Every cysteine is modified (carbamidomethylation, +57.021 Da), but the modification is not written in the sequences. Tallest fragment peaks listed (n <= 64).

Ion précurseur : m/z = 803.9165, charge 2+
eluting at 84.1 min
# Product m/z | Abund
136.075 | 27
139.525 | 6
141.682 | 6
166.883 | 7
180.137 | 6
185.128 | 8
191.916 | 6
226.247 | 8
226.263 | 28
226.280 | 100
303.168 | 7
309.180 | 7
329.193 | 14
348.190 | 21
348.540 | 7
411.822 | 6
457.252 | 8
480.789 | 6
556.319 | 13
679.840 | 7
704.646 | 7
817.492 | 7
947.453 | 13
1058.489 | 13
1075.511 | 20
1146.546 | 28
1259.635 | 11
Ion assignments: y3 (329.193), y4 (457.252), y5 (556.319), y8 (947.453), y9 (1075.511), y10 (1146.546), y11 (1259.635), b2 (185.128), b3 (348.190), y9-NH3 (1058.489), immonium Y (136.075)
Plausible peptides:
#1 IAYLAQEFDVQPGR [firm]
Molecular formula: C73H111N19O22
Monoisotopic mass: 1605.8151 Da
Source protein: ABC transporter domain-containing protein (CHLRE_08g372250v5, A0A2K3DH98)
Precursor neutral mass: 1605.818 Da
Order not fixed by the main ion series: I1-A2, E7-D9, P12-R14

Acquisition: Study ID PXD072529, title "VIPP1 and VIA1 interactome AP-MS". The study's record names Synechocystis sp. PCC 6803 and Chlamydomonas reinhardtii. The sample: extract: co-immunoprecipitation eluate, in-gel trypsin digest. Proteins were proteolysed with trypsin. Fragmentation method: HCD.